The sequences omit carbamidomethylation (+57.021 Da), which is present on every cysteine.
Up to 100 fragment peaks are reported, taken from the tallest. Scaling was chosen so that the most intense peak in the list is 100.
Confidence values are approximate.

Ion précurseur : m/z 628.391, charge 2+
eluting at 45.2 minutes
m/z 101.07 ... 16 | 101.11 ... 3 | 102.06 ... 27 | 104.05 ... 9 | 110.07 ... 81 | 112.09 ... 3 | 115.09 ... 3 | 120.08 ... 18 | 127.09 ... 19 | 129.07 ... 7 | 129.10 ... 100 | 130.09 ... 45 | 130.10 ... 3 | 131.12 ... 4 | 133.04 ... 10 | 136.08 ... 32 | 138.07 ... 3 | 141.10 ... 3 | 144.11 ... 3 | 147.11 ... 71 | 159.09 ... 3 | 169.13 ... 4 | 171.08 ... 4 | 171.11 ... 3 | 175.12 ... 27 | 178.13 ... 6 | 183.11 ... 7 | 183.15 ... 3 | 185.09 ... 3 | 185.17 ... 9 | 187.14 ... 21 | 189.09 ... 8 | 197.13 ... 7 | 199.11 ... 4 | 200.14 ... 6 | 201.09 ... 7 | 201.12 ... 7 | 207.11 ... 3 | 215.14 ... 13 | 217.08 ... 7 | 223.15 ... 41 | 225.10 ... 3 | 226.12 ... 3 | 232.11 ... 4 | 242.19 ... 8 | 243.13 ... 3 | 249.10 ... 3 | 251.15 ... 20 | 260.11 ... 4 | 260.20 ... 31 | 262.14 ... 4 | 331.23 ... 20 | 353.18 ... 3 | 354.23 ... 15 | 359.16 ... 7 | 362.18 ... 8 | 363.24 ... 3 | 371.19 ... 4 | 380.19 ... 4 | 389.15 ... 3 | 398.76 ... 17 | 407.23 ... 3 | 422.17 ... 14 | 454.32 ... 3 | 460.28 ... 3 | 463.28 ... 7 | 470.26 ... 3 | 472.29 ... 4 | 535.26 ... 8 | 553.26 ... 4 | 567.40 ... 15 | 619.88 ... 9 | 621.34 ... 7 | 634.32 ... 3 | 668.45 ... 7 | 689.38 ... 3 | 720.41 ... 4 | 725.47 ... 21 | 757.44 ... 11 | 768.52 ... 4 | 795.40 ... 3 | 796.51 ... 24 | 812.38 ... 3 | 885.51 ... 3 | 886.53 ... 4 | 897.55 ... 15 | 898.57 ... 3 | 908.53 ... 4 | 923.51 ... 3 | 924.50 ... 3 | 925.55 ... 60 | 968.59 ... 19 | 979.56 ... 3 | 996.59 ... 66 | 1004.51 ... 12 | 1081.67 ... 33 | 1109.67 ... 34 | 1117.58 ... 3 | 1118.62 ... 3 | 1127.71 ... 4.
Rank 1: RIIAITGAEALK (0.99)
Chemical formula: C56H102N16O16 | Monoisotopic mass: 1254.7660 Da | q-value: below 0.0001 | From protein: Alanine--tRNA ligase (DPMN_169393, A0A9D4DV47) | Position in protein: 588-599 | Taxon: Dreissena polymorpha | Order not shown by the fragments: R1-A4
Labelled peaks: 147.11 = y1 | 260.20 = y2 | 331.23 = y3 | 460.28 = y4 | 689.38 = y7 | 454.32 = b4 | 567.40 = b5 | 668.45 = b6 | 725.47 = b7 | 363.24 = b7^2 | 796.51 = b8 | 398.76 = b8^2 | 925.55 = b9 | 463.28 = b9^2 | 996.59 = b10 | 1109.67 = b11 | 129.10 = y1-H2O | 130.09 = y1-NH3 | 242.19 = y2-H2O | 968.59 = y10-H2O | 1081.67 = y11-H2O | 354.23 = b7-H2O^2 | 908.53 = b9-NH3 | 979.56 = b10-NH3 | 897.55 = a9 | 619.88 = p-NH3^2 | 101.07 = internal GA-CO | 129.07 = internal GA | 187.14 = internal IT-CO | 197.13 = internal IT-H2O | 201.09 = internal AE | 215.14 = internal IT | 359.16 = internal TGAE | 101.11 = imm(K) | 102.06 = imm(E) | 112.09 = imm(R-NH3)
Probably mixed in: HIEIQVLCDK, 2+, precursor 627.83. Ions: 251.15 = b2 | 262.14 = y2 | 380.19 = b3 | 535.26 = y4 | 621.34 = b5 | 634.32 = y5 | 720.41 = b6 | 1004.51 = y8

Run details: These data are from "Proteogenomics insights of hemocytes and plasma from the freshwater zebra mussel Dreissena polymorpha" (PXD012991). The biological material was derived from Dreissena polymorpha. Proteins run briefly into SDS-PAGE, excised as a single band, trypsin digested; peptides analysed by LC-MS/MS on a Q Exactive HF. Enzyme used for proteolysis: trypsin.